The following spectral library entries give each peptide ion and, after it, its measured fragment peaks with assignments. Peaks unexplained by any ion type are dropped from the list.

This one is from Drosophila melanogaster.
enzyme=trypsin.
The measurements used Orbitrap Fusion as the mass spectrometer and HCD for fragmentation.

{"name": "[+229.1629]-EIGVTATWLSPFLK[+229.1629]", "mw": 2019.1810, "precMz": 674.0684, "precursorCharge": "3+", "mz_array": [733.481,159.092,376.275,901.519,489.359,883.509,820.513,628.386,636.428,800.471,729.434,230.170,529.318,120.081,217.133,711.424,359.213,367.244,245.128,472.296,933.597,600.392,782.461,1069.586,1087.596], "intensity_array": [999,850,710,656,640,639,521,503,405,388,368,338,253,188,164,141,126,118,106,102,100,90,84,79,75], "label": ["y4","W immonium","y1","b7","y2","b7-18","y5","b4","y3","b6","b5","cleaved tag","b3","F immonium","int. PF-28","b5-18","b1","y4^2","int. PF","b2","y6","a4","b6-18","b8-18","b8"]}
Estimated confidence: confident, 99%